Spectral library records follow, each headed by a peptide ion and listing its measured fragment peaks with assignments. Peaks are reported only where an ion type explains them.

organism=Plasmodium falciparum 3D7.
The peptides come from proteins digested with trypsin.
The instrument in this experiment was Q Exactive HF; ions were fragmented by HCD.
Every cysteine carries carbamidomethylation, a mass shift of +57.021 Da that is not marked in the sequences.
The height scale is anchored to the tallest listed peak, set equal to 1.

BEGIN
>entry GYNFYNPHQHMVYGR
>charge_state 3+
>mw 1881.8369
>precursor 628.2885
136.076/1.000 immonium Y
175.119/0.230 y1
193.097/0.691 a2
207.124/0.035 internal-PH-CO
221.090/0.172 b2
232.140/0.073 y2
234.123/0.175 internal-NF-CO
235.118/0.219 internal-PH
262.118/0.078 internal-NF
266.123/0.065 internal-HQ
278.113/0.057 internal-YN
283.143/0.078 internal-FY-CO
311.137/0.054 internal-FY
335.135/0.087 b3
363.175/0.050 internal-PHQ
395.202/0.094 y3
425.183/0.057 internal-YNF
494.273/0.110 y4
514.248/0.229 y8²⁺
562.774/0.208 y9²⁺
625.310/0.156 y5
701.330/0.051 y11²⁺
762.370/0.358 y6
774.855/0.041 y12²⁺
873.407/0.066 y7-NH3
890.430/0.309 y7
1027.486/0.091 y8
1124.545/0.239 y9
1238.597/0.044 y10
END
P(correct): 99%